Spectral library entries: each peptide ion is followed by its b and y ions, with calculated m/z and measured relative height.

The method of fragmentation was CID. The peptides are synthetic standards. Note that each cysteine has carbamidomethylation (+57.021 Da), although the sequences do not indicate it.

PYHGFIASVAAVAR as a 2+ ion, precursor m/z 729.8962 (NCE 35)
(246.156, 1.6) "y2"
(261.123, 0.9) "b2"
(345.224, 3.1) "y3"
(393.700, 0.2) "b7(2+)"
(398.182, 9.9) "b3"
(416.262, 4.2) "y4"
(429.264, 0.4) "y9(2+)"
(437.216, 0.7) "b8(2+)"
(455.204, 6.0) "b4"
(487.299, 10.2) "y5"
(522.269, 0.8) "b10(2+)"
(531.309, 0.6) "y11(2+)"
(586.367, 4.8) "y6"
(599.838, 100.0) "y12(2+)"
(602.272, 14.8) "b5"
(607.322, 0.3) "b12(2+)"
(642.840, 0.1) "b13(2+)"
(673.399, 16.8) "y7"
(681.370, 8.7) "y13(2+)"
(715.356, 20.2) "b6"
(744.436, 35.0) "y8"
(786.393, 11.7) "b7"
(857.520, 34.0) "y9"
(873.425, 3.1) "b8"
(972.494, 5.4) "b9"
(1004.589, 21.4) "y10"
(1043.531, 5.1) "b10"
(1061.610, 56.2) "y11"
(1114.568, 3.8) "b11"
(1198.669, 7.5) "y12"
(1213.636, 3.1) "b12"
(1284.674, 2.6) "b13"
(1361.732, 0.3) "y13"

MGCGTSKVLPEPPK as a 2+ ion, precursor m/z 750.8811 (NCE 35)
(244.166, 12.2) "y2"
(341.218, 95.1) "y3"
(349.100, 6.1) "b3"
(361.652, 0.9) "b7(2+)"
(390.237, 1.4) "y7(2+)"
(406.121, 2.7) "b4"
(454.284, 1.3) "y8(2+)"
(470.261, 2.3) "y4"
(507.169, 3.5) "b5"
(516.254, 1.9) "b10(2+)"
(548.324, 3.7) "y10(2+)"
(567.314, 44.1) "y5"
(580.776, 2.8) "b11(2+)"
(594.201, 2.6) "b6"
(629.302, 3.4) "b12(2+)"
(656.850, 28.1) "y12(2+)"
(677.828, 11.5) "b13(2+)"
(680.398, 23.7) "y6"
(685.361, 19.1) "y13(2+)"
(722.296, 17.4) "b7"
(779.466, 19.7) "y7"
(821.364, 20.6) "b8"
(907.561, 12.4) "y8"
(934.448, 59.4) "b9"
(994.593, 17.1) "y9"
(1031.501, 3.5) "b10"
(1095.641, 6.8) "y10"
(1152.662, 15.5) "y11"
(1160.544, 100.0) "b11"
(1257.597, 6.6) "b12"
(1312.693, 0.6) "y12"
(1354.649, 2.0) "b13"
(1369.714, 1.3) "y13"

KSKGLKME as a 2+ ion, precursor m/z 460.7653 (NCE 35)
(148.060, 11.4) "y1"
(201.129, 0.2) "b4(2+)"
(216.134, 10.2) "b2"
(279.101, 33.2) "y2"
(289.154, 1.1) "y5(2+)"
(321.719, 5.7) "b6(2+)"
(344.229, 12.6) "b3"
(353.202, 7.2) "y6(2+)"
(387.239, 61.6) "b7(2+)"
(396.718, 29.7) "y7(2+)"
(401.251, 2.7) "b4"
(407.196, 12.4) "y3"
(514.335, 17.4) "b5"
(520.280, 2.4) "y4"
(577.301, 34.5) "y5"
(642.430, 53.5) "b6"
(705.396, 32.0) "y6"
(773.470, 14.3) "b7"
(792.428, 100.0) "y7"

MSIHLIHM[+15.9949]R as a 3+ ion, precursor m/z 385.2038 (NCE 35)
(161.581, 0.1) "y2(2+)"
(175.119, 6.6) "y1"
(219.080, 5.3) "b2"
(230.110, 2.7) "y3(2+)"
(235.115, 0.6) "b4(2+)"
(286.652, 2.0) "y4(2+)"
(291.657, 1.5) "b5(2+)"
(322.154, 3.1) "y2"
(332.164, 1.4) "b3"
(343.194, 5.2) "y5(2+)"
(348.199, 4.8) "b6(2+)"
(411.724, 22.5) "y6(2+)"
(416.729, 3.4) "b7(2+)"
(459.213, 9.0) "y3"
(468.266, 28.2) "y7(2+)"
(469.223, 16.5) "b4"
(490.246, 0.6) "b8(2+)"
(511.782, 100.0) "y8(2+)"
(572.297, 6.5) "y4"
(582.307, 1.6) "b5"
(685.381, 3.2) "y5"
(695.391, 0.6) "b6"
(822.440, 0.3) "y6"
(832.450, 0.1) "b7"

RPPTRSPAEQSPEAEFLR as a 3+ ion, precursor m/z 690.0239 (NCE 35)
(218.139, 0.2) "y3(2+)"
(254.161, 1.7) "b2"
(288.203, 1.7) "y2"
(304.685, 5.7) "b5(2+)"
(318.179, 0.1) "y5(2+)"
(348.201, 4.3) "b6(2+)"
(351.214, 0.3) "b3"
(396.727, 0.9) "b7(2+)"
(431.227, 10.5) "y7(2+)"
(432.246, 4.4) "b8(2+)"
(435.271, 26.0) "y3"
(452.262, 2.2) "b4"
(474.743, 5.4) "y8(2+)"
(496.767, 31.3) "b9(2+)"
(560.797, 12.6) "b10(2+)"
(564.314, 5.2) "y4"
(603.293, 2.2) "y10(2+)"
(604.313, 13.7) "b11(2+)"
(608.363, 3.3) "b5"
(635.351, 35.9) "y5"
(652.839, 4.1) "b12(2+)"
(687.338, 0.3) "y12(2+)"
(695.395, 2.6) "b6"
(717.360, 45.6) "b13(2+)"
(730.854, 1.7) "y13(2+)"
(752.879, 14.6) "b14(2+)"
(764.394, 5.4) "y6"
(792.448, 0.6) "b7"
(808.905, 15.2) "y14(2+)"
(817.400, 100.0) "b15(2+)"
(859.429, 3.4) "y15(2+)"
(861.446, 43.8) "y7"
(863.485, 3.8) "b8"
(890.934, 41.8) "b16(2+)"
(947.476, 59.6) "b17(2+)"
(948.479, 36.7) "y8"
(992.527, 1.8) "b9"
(1076.537, 20.8) "y9"
(1120.586, 0.3) "b10"
(1205.580, 1.9) "y10"
(1207.618, 0.6) "b11"
(1276.617, 1.0) "y11"
(1373.670, 4.5) "y12"
(1433.713, 0.1) "b13"
(1460.702, 3.6) "y13"

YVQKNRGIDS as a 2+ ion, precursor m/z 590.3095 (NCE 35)
(221.077, 1.1) "y2"
(263.139, 7.2) "b2"
(274.145, 0.1) "y5(2+)"
(334.161, 0.1) "y3"
(391.182, 6.1) "y4"
(391.198, 6.1) "b3"
(395.214, 2.0) "y7(2+)"
(395.222, 2.0) "b6(2+)"
(459.244, 12.5) "y8(2+)"
(480.275, 8.1) "b8(2+)"
(508.778, 7.3) "y9(2+)"
(519.293, 1.2) "b4"
(537.788, 100.0) "b9(2+)"
(547.283, 11.5) "y5"
(633.336, 1.0) "b5"
(661.326, 16.6) "y6"
(789.421, 16.0) "y7"
(789.437, 16.0) "b6"
(846.458, 0.8) "b7"
(917.480, 14.3) "y8"
(959.542, 2.5) "b8"
(1016.548, 0.1) "y9"

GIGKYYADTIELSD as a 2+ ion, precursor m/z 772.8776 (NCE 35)
(221.077, 2.7) "y2"
(228.134, 0.6) "b3"
(334.161, 11.0) "y3"
(356.229, 5.2) "b4"
(377.200, 0.3) "b7(2+)"
(463.203, 16.1) "y4"
(485.237, 3.3) "b9(2+)"
(519.293, 8.5) "b5"
(541.779, 5.0) "b10(2+)"
(576.288, 11.1) "y5"
(606.301, 36.3) "b11(2+)"
(659.314, 10.8) "y11(2+)"
(662.843, 71.7) "b12(2+)"
(677.335, 16.2) "y6"
(682.356, 33.5) "b6"
(687.825, 11.4) "y12(2+)"
(706.359, 100.0) "b13(2+)"
(744.367, 25.7) "y13(2+)"
(753.393, 36.4) "b7"
(792.362, 7.9) "y7"
(863.399, 15.9) "y8"
(868.420, 26.4) "b8"
(969.468, 18.3) "b9"
(1026.463, 7.9) "y9"
(1082.552, 60.5) "b10"
(1189.526, 4.4) "y10"
(1211.594, 54.8) "b11"
(1317.621, 0.9) "y11"
(1324.678, 29.5) "b12"
(1374.642, 4.0) "y12"
(1411.710, 0.4) "b13"

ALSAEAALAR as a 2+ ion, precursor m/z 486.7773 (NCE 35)
(175.119, 4.7) "y1"
(185.128, 19.7) "b2"
(246.156, 19.5) "y2"
(251.161, 0.1) "y5(2+)"
(272.160, 7.8) "b3"
(315.682, 1.2) "y6(2+)"
(343.198, 4.2) "b4"
(351.201, 0.2) "y7(2+)"
(359.240, 23.8) "y3"
(394.717, 18.7) "y8(2+)"
(430.277, 25.5) "y4"
(451.259, 3.3) "y9(2+)"
(472.240, 13.5) "b5"
(501.314, 32.2) "y5"
(543.277, 14.5) "b6"
(614.314, 14.6) "b7"
(630.357, 31.4) "y6"
(701.394, 17.6) "y7"
(727.398, 15.3) "b8"
(788.426, 100.0) "y8"
(798.436, 7.1) "b9"
(901.510, 0.2) "y9"

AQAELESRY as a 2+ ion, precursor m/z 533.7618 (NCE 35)
(182.081, 9.8) "y1"
(200.103, 31.4) "b2"
(271.140, 14.8) "b3"
(277.632, 0.1) "y4(2+)"
(334.174, 0.3) "y5(2+)"
(338.182, 7.9) "y2"
(398.695, 0.9) "y6(2+)"
(400.183, 13.4) "b4"
(425.214, 37.7) "y3"
(434.214, 47.6) "y7(2+)"
(443.225, 100.0) "b8(2+)"
(498.243, 5.4) "y8(2+)"
(513.267, 14.0) "b5"
(554.257, 39.6) "y4"
(642.309, 12.5) "b6"
(667.341, 35.7) "y5"
(729.341, 3.1) "b7"
(796.384, 32.9) "y6"
(867.421, 93.3) "y7"
(885.442, 30.2) "b8"
(995.479, 0.1) "y8"

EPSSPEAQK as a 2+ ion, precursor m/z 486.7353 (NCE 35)
(147.113, 8.3) "y1"
(227.103, 7.8) "b2"
(275.171, 2.2) "y2"
(286.656, 6.8) "y5(2+)"
(314.135, 4.6) "b3"
(330.172, 3.4) "y6(2+)"
(346.208, 8.8) "y3"
(373.688, 22.6) "y7(2+)"
(401.167, 2.4) "b4"
(475.251, 41.0) "y4"
(498.219, 12.7) "b5"
(572.304, 100.0) "y5"
(659.336, 15.7) "y6"
(698.299, 2.8) "b7"
(746.368, 16.1) "y7"
(826.358, 6.9) "b8"
(843.421, 2.4) "y8"

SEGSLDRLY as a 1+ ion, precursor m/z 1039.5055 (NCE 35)
(295.165, 0.2) "y2"
(361.135, 0.5) "b4"
(451.266, 42.8) "y3"
(474.219, 1.0) "b5"
(566.293, 2.1) "y4"
(589.246, 2.0) "b6"
(679.377, 1.6) "y5"
(745.348, 37.2) "b7"
(766.409, 2.5) "y6"
(823.431, 100.0) "y7"
(858.432, 15.3) "b8"
(952.473, 1.3) "y8"